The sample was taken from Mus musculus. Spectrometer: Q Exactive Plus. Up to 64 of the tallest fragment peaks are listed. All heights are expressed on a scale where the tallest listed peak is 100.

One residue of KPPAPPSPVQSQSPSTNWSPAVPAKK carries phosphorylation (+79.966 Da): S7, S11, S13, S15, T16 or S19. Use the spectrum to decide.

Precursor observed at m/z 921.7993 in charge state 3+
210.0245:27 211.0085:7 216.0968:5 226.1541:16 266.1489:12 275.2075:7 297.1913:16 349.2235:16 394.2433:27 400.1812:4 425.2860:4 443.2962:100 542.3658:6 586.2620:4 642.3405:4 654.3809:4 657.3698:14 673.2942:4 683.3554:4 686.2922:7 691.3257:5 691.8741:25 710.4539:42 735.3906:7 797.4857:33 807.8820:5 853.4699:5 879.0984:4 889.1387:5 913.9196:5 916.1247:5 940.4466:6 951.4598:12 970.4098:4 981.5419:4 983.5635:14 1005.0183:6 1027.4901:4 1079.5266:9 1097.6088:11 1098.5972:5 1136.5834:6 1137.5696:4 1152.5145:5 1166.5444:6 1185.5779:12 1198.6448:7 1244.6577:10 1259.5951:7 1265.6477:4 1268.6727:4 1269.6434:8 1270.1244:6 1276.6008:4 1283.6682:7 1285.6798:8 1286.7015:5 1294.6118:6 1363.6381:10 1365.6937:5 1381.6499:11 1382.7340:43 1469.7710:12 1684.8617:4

A modification at S7 accounts for b9 at 951.4598, y19++ at 1005.0183 and y16 at 1684.8617, whereas one at S11 does not. The observation of y14++ at 735.3906, b9 at 951.4598 and y14 at 1469.7710 is consistent with S7 and inconsistent with S13. Looking at y13++ at 691.8741, y13 at 1382.7340 and y14 at 1469.7710, the match is with S7, not with S15. KPPAPPS[Phospho]PVQSQSPSTNWSPAVPAKK, modified at S7.

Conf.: 0.99
Assignments: 216.0968 is int QS, 226.1541 is b2, 266.1489 is int PPA, 275.2075 is y2, 297.1913 is int PAK, 394.2433 is b4, 400.1812 is int SQSP, 425.2860 is y4-H2O, 443.2962 is y4, 542.3658 is y5, 586.2620 is int PSTNW, 642.3405 is b13-H3PO4++, 657.3698 is b7-H3PO4, 673.2942 is int PSTNWS, 683.3554 is y13-NH3++, 686.2922 is int PPS[Phospho]PVQ, 691.3257 is b13++, 691.8741 is y13++, 710.4539 is y7, 735.3906 is y14++, 797.4857 is y8, 879.0984 is y25+++, 889.1387 is precursor-H3PO4+++, 916.1247 is precursor-NH3+++, 951.4598 is b9, 981.5419 is b10-H3PO4, 983.5635 is y9, 1005.0183 is y19++, 1079.5266 is b10, 1097.6088 is y10, 1098.5972 is y10 M+1, 1136.5834 is y22-H3PO4++, 1166.5444 is b11, 1185.5779 is y22++, 1198.6448 is y11, 1268.6727 is y12-NH3, 1276.6008 is b12-H2O, 1283.6682 is b13-H3PO4, 1285.6798 is y12, 1286.7015 is y12 M+1, 1294.6118 is b12, 1363.6381 is b13-H2O, 1365.6937 is y13-NH3, 1381.6499 is b13, 1382.7340 is y13, 1469.7710 is y14, 1684.8617 is y16